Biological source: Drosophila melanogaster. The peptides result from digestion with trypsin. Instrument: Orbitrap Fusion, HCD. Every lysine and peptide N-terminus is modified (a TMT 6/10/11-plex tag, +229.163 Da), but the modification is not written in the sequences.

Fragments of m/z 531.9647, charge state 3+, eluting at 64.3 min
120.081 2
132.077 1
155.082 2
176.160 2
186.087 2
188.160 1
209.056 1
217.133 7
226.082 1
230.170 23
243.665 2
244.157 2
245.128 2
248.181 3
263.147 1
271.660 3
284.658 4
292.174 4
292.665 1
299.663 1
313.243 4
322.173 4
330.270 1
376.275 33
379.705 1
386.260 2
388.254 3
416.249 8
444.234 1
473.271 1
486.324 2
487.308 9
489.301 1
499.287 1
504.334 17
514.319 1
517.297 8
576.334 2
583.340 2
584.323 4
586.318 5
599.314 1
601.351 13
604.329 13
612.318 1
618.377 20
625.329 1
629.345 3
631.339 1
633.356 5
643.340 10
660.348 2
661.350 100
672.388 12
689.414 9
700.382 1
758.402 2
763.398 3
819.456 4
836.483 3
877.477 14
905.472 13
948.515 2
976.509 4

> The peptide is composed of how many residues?
Peptide length = 10 residues.

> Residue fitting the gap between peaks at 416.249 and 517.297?
A residue mass of 101.048, that of threonine (T), matches the observed gap of 101.048.

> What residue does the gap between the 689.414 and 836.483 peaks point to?
The gap equals 147.069 and corresponds to phenylalanine (F), which has a residue mass of 147.068.

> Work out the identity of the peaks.
376.28: y1+; 504.33: y2+; 618.38: y3+; 689.41: y4+; 836.48: y5+; 416.25: b1+; 517.30: b2+; 604.33: b3+; 661.35: b4+; 758.40: b5+; 905.47: b6+; 976.51: b7+; 486.32: y2-H2O+; 487.31: y2-NH3+; 244.16: y2-NH3++; 601.35: y3-NH3+; 672.39: y4-NH3+; 819.46: y5-NH3+; 499.29: b2-H2O+; 586.32: b3-H2O+; 643.34: b4-H2O+; 388.25: a1+; 489.30: a2+; 576.33: a3+; 633.36: a4+; 877.48: a6+; 948.52: a7+; 155.08: internal GP; 186.09: internal AN; 217.13: internal PF-CO; 245.13: internal PF; 120.08: Imm-F; 230.17: cleaved tag

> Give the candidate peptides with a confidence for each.
  WTSGPFANQK (almost certain)

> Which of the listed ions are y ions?
y1, y2, y3, y4 and y5.